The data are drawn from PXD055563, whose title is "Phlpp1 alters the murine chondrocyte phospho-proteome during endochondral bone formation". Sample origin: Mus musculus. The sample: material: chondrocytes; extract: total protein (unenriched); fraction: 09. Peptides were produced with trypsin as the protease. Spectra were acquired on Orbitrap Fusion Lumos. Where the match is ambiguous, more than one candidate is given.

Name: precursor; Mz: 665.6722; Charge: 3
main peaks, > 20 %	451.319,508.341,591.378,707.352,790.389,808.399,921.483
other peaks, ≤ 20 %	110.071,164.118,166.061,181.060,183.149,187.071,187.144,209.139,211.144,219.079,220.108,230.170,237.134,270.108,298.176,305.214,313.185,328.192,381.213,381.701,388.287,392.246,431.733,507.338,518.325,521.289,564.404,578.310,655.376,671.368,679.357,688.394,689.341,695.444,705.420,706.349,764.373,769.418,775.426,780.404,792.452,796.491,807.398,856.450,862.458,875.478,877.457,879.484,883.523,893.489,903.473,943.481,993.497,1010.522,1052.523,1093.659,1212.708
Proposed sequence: (tmtpro)-SEGETIMSSNM(ox)GK(tmtpro)
Confidence: confident, 99%
Molecular formula: C69[13C]14H141N17[15N]4O30S2; Calculated mass: 1993.9946 Da; Mass error: +0.1 ppm; Share of listed intensity explained: 69%; Bond coverage: 12 of 12; Species: Mus musculus; Order not shown by the fragments: none
Assignments:
- 808.399: b5
- 790.389: b5-H2O
- 508.341: y2
- 707.352: b4
- 921.483: b6
- 451.319: y1
- 591.378: y3-CH4SO
- 521.289: b2
- 903.473: b6-H2O
- 578.310: b3
- 780.404: a5
- 305.214: intact tag
- 893.489: a6
- 679.357: a4
- 392.246: b1
- 1052.523: b7
- 879.484: y6-CH4SO
- 705.420: y4-CH4SO
- 655.376: y3
- 792.452: y5-CH4SO
- 943.481: y6
- 1010.522: y7-CH4SO
- 328.192: y3^2+
- 769.418: y4
- 219.079: MS internal
- 856.450: y5
- 187.071: EG internal
- 689.341: b4-H2O